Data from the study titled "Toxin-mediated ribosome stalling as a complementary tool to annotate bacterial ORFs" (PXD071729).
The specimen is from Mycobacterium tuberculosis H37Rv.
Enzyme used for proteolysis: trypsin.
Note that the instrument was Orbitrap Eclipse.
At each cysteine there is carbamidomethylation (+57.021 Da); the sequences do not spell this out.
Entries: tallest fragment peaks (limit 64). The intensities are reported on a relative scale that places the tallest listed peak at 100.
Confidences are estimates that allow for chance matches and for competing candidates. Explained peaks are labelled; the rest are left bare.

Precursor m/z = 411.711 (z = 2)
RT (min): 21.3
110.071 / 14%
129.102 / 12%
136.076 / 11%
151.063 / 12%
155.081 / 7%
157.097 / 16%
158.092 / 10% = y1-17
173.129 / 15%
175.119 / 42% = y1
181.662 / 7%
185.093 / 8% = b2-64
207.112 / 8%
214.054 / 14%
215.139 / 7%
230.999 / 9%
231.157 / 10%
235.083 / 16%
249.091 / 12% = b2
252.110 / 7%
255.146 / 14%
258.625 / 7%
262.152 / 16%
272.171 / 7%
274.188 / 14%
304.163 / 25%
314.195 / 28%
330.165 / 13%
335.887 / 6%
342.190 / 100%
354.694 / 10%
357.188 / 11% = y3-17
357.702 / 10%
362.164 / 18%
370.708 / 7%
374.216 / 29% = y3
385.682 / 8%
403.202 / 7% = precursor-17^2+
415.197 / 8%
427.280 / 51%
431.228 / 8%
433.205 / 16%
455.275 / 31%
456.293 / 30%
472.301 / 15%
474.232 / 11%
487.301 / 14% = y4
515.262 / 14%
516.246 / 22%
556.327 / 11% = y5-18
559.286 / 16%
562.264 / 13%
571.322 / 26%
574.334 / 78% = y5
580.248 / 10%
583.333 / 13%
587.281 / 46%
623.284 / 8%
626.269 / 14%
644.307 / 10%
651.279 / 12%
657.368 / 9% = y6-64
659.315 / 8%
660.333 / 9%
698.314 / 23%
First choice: TM[Oxidation]SIAQR (high, 98%)
Mods: oxidation on M2
Molecular formula: C32H59N11O12S
Calculated monoisotopic mass: 821.4065 Da
Explained intensity: 21%
Bond coverage: 4 of 6
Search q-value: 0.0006
Source protein: DNA topoisomerase 1 (topA, P9WG49)
Residues the ladder does not order: T1-M2, A5-Q6
Probably mixed in: RGQIQAM[Oxidation]EER/3 at m/z 411.87, with y2 304.163, b3 342.190, y3 433.205, b4 455.275, b5 583.333, y5 651.279